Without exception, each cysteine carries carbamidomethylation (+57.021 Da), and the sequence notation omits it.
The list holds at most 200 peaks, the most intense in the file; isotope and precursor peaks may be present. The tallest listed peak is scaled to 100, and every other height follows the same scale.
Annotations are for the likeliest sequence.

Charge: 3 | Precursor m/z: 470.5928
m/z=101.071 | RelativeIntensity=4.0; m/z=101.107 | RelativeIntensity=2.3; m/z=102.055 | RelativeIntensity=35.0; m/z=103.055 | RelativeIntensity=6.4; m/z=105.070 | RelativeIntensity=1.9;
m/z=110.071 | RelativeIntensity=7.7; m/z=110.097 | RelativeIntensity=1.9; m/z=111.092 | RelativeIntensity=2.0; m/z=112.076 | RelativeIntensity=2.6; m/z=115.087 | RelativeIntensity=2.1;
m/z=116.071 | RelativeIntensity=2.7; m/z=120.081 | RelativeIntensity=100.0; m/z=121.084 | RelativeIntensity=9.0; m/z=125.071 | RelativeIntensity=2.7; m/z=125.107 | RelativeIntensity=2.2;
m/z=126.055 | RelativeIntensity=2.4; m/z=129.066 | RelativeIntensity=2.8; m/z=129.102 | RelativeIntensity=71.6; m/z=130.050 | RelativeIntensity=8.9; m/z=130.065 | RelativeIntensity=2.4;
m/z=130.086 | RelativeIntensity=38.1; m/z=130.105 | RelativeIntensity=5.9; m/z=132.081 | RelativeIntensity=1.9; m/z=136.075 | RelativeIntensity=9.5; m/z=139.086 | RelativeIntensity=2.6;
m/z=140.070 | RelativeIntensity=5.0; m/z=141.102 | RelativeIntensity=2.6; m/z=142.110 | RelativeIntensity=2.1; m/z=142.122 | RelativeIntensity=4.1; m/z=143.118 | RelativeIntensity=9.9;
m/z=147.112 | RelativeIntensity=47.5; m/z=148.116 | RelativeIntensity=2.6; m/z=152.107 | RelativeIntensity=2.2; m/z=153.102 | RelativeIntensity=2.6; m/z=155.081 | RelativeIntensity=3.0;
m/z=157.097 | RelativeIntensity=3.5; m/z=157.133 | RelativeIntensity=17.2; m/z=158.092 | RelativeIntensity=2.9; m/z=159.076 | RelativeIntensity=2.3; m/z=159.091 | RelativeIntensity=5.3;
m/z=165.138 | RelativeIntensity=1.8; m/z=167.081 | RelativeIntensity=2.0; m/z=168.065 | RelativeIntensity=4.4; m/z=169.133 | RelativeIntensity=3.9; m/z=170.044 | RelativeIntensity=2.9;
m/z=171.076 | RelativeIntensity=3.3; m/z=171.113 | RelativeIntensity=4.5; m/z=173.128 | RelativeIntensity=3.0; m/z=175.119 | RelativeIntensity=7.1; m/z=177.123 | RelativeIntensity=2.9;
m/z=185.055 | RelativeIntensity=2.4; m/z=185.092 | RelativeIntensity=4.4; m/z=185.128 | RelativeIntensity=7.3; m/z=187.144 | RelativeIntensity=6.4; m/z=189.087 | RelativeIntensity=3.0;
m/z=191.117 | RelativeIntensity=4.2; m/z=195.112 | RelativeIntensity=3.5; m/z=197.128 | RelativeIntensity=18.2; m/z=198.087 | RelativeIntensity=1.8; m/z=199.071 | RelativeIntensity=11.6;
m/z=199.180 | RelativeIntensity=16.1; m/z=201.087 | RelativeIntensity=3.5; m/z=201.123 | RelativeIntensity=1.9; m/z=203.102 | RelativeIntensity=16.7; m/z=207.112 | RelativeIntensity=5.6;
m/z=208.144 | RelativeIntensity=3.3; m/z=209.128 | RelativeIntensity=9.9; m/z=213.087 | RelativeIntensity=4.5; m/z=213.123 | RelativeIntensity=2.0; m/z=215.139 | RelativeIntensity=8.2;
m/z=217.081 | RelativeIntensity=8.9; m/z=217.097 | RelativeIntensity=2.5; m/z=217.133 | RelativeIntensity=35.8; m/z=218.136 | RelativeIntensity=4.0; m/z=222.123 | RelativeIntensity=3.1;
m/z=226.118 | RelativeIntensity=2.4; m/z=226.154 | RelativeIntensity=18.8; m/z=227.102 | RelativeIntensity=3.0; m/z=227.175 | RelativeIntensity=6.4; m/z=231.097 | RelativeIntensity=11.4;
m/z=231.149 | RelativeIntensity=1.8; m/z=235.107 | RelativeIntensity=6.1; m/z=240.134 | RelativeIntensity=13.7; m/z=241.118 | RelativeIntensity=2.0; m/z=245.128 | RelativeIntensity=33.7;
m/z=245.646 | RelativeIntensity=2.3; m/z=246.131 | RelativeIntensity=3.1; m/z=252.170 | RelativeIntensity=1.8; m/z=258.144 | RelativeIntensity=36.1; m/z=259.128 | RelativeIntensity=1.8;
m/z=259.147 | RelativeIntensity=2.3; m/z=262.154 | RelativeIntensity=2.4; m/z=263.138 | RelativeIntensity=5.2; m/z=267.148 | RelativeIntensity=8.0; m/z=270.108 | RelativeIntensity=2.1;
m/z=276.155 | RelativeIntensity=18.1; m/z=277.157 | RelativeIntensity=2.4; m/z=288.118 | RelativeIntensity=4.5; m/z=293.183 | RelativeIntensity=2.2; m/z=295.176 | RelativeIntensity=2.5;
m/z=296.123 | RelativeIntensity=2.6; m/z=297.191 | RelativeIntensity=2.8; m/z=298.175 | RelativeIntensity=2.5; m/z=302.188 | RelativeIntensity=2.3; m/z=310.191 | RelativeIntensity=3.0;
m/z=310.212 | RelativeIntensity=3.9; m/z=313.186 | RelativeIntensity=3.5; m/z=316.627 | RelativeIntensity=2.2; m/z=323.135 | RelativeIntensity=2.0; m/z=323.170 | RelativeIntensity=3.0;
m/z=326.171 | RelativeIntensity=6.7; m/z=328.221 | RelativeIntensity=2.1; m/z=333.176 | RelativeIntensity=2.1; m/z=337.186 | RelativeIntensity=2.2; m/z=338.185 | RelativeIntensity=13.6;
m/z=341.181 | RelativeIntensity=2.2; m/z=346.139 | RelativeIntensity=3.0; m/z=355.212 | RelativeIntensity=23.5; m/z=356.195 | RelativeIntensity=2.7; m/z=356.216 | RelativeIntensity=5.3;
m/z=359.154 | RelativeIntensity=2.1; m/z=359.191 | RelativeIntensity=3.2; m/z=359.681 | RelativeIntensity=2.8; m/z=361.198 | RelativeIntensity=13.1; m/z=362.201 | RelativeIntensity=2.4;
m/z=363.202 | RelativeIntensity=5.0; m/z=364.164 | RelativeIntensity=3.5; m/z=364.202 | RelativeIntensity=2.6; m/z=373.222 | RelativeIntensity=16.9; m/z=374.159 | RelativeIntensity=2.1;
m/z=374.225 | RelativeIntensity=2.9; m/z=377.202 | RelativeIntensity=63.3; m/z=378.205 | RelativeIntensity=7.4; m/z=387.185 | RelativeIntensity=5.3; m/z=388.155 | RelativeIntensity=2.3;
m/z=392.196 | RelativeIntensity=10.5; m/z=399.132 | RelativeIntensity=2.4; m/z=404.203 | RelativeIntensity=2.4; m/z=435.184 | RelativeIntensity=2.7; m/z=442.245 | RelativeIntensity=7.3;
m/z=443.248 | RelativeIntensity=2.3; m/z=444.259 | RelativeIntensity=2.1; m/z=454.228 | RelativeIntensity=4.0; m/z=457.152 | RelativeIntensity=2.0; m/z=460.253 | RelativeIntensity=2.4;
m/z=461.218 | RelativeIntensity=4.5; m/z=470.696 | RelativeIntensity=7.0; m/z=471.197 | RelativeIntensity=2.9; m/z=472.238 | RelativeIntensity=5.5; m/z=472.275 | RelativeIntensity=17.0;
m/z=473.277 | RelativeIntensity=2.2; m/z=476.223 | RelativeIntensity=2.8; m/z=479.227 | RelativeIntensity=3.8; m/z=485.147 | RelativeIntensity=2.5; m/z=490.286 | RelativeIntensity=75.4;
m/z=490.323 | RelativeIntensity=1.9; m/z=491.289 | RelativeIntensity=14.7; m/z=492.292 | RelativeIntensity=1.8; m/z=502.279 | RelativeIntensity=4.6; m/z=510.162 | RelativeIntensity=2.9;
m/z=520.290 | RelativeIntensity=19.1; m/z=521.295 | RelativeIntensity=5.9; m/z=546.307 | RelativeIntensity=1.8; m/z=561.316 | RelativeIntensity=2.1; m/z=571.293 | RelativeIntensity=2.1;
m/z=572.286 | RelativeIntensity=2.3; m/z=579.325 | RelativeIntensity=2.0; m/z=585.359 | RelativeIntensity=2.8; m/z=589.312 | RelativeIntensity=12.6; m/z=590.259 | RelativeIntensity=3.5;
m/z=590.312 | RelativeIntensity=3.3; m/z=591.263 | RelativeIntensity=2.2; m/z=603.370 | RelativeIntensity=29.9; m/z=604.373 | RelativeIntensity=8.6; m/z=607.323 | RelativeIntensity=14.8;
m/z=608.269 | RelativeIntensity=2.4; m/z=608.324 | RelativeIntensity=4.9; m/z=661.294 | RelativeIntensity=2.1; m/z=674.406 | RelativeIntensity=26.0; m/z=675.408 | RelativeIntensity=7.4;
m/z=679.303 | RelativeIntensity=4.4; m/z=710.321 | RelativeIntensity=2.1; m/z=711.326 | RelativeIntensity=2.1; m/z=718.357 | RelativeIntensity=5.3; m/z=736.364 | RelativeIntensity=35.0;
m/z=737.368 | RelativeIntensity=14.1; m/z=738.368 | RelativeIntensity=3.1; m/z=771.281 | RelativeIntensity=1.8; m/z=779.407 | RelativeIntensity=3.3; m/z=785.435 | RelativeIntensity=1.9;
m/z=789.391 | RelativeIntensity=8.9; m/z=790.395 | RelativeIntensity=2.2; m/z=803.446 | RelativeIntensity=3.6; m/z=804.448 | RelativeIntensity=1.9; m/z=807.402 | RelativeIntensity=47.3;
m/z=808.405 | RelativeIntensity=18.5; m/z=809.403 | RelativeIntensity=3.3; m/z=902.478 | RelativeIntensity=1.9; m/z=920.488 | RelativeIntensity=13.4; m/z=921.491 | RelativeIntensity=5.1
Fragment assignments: y1 +K (147.112) | y2 +E (276.155) | y3 +T (377.202) | y4 +L (490.286) | y4^2 (245.646) | y5 +L (603.370) | y5^2 (302.188) | y6 +A (674.406) | y7 +E (803.446) | b2 +KP (226.154) | b3 +F (373.222) | b4 +F (520.290) | b5 +S (607.323) | b6 +E (736.364) | b7 +A (807.402) | b7^2 (404.203) | b8 +L (920.488) | y1-18 (129.102) | y1-17 (130.086) | y2-18 (258.144) | y2-17 (259.128) | y3-18 (359.191) | y4-18 (472.275) | y5-18 (585.359) | y5-18^2 (293.183) | y7-18 (785.435) | b2-18 (208.144) | b2-17 (209.128) | b3-18 (355.212) | b3-17 (356.195) | b4-18 (502.279) | b5-18 (589.312) | b6-18 (718.357) | b6-18^2 (359.681) | b7-18 (789.391) | b8-18 (902.478) | a1 (101.107) | a4 (492.292) | a5 (579.325) | a7 (779.407) | internal AL-28 (157.133) | internal AL (185.128) | internal LT-28 (187.144) | internal SE-28 (189.087) | internal LT-18 (197.128) | internal SE-18 (199.071) | internal LL-28 (199.180) | internal EA (201.087) | internal TE-28 (203.102) | internal FS-28 (207.112) | internal TE-18 (213.087) | internal LT (215.139) | internal SE (217.081) | internal FS-18 (217.097) | internal PF-28 (217.133) | internal LL (227.175) | internal TE (231.097) | internal FS (235.107) | internal PF (245.128) | internal SEA-18 (270.108) | internal SEA (288.118) | internal LLT-18 (310.212) | internal LLT (328.221) | internal PFF (392.196) | internal FSEA (435.184) | internal PFFS (479.227) | internal PFFSE (608.269) | internal PFFSEA (679.303) | E immonium (102.055) | F immonium (120.081) | F immonium 13C (121.084) | y1 13C (148.116) | internal PF-28 13C (218.136) | internal PF 13C (246.131) | y2-18 13C (259.147) | y2 13C (277.157) | b3-18 13C (356.216) | b3 13C (374.225) | y3 13C (378.205) | y4-18 13C (473.277) | y4 13C (491.289) | b4 13C (521.295) | b5-18 13C (590.312) | y5 13C (604.373) | b5 13C (608.324) | y6 13C (675.408) | b6 13C (737.368) | b6 13C2 (738.368) | b7-18 13C (790.395) | y7 13C (804.448) | b7 13C (808.405) | b7 13C2 (809.403) | b8 13C (921.491)
Peptide matches:
* KPFFSEALLTEK	99%
PTMs: none
Formula: C67H104N14O19
Calculated monoisotopic mass: 1408.7602 Da
Precursor error: -2.6 ppm
Explained intensity: 76%
Residues the ladder does not order: K1-P2

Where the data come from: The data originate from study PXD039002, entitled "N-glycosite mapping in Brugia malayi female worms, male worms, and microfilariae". Organism(s): Brugia malayi. Recorded for this sample: material: microfilariae; time: microfilariae; treatment: PNGase F deglycosylation in 18O water; extract: total tryptic peptides (no enrichment). Digest: trypsin. Instrument: Q Exactive (fragmentation by HCD).